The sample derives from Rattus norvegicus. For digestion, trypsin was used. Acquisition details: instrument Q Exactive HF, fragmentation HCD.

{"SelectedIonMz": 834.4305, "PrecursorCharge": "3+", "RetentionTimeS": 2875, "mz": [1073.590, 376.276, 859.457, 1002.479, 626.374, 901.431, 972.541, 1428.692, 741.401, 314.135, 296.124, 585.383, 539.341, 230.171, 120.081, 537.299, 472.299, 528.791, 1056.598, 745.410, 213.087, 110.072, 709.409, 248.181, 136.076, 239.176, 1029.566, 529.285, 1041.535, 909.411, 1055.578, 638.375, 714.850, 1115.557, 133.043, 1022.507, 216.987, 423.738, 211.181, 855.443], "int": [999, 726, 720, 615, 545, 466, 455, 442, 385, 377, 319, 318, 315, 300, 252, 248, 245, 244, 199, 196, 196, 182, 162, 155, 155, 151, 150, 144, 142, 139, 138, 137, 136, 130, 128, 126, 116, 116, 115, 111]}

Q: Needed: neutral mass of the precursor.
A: From (m/z − 1.00728) × 3 we get 2500.270 Da.

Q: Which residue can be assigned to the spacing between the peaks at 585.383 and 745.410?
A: Observed difference: 160.027. Matching residue: cysteine (C) with carbamidomethylation. Residue mass: 160.031.

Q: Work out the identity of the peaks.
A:
m/z 376.28: y1
m/z 539.34: y2
m/z 626.37: y3
m/z 741.40: y4
m/z 901.43: y5
m/z 1002.48: y6
m/z 1115.56: y7
m/z 1428.69: y10
m/z 714.85: y10^2
m/z 472.30: b2
m/z 585.38: b3
m/z 745.41: b4
m/z 859.46: b5
m/z 972.54: b6
m/z 1073.59: b7
m/z 1055.58: b7-H2O
m/z 213.09: int. PD
m/z 296.12: int. TPD-H2O
m/z 314.14: int. TPD
m/z 133.04: imm C(cam)
m/z 136.08: imm Y
m/z 230.17: intact tag

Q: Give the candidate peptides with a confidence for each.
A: [TMT6plex]-LEIC[Carbamidomethyl]NLTPDTLTC[Carbamidomethyl]DSYK[TMT6plex] (prob. 99%)

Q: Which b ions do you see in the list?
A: b2, b3, b4, b5, b6 and b7.

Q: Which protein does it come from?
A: Calpain-2 catalytic subunit (Capn2, Q07009), residues 338 to 354.

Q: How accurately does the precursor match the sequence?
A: Since the calculated m/z is 834.4271, the error works out to +4.1 ppm.